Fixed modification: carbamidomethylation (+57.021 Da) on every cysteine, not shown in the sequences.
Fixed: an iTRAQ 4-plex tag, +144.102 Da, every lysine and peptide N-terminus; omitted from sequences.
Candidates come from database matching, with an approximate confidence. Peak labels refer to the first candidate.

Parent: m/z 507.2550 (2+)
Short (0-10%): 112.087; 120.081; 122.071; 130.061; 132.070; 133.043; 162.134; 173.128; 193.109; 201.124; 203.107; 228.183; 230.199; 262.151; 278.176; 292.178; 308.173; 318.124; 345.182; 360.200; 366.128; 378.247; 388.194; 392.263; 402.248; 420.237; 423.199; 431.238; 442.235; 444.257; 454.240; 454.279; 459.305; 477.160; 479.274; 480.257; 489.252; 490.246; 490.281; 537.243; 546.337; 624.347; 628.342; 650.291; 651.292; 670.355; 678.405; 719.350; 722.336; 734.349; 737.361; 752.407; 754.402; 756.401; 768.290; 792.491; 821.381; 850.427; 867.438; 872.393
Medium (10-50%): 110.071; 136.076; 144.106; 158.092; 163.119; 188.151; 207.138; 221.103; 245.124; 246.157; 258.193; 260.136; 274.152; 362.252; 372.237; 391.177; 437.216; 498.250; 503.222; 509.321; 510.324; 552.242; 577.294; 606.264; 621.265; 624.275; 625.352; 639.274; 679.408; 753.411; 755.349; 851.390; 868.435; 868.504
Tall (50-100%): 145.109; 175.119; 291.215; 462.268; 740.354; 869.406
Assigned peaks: 175.119 (y1 +R), 262.151 (y2 +S), 462.268 (y4 +SI), 577.294 (y5 +D), 740.354 (y6 +Y), 274.152 (b1 +E), 437.216 (b2 +Y), 552.242 (b3 +D), 639.274 (b4 +S), 158.092 (y1-NH3), 245.124 (y2-NH3), 444.257 (y4-H2O), 621.265 (b4-H2O), 734.349 (b5-H2O), 821.381 (b6-H2O), 246.157 (a1), 498.250 (parent-H2O^2+), 366.128 (internal-YDS), 112.087 (imm. R-NH3), 136.076 (imm. Y), 145.109 (whole tag)
Peptide candidates: {"EYDSISR": 0.99}
Modifications: only the fixed ones
Calculated mass: 1012.4947 Da
Bond coverage: 6 of 6
Taxon: Mus musculus
Neutral mass: 1012.495 Da
Order not fixed by the main ion series: none

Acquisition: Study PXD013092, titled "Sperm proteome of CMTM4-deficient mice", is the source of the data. The biological material was derived from Mus musculus. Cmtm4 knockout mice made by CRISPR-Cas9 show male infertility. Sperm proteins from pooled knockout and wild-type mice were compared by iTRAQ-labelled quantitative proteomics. Sample conditions: material: sperm; itraq mix: Cmtm4 knockout and wild type. Digestion protease: trypsin. The measurements were made on Q Exactive.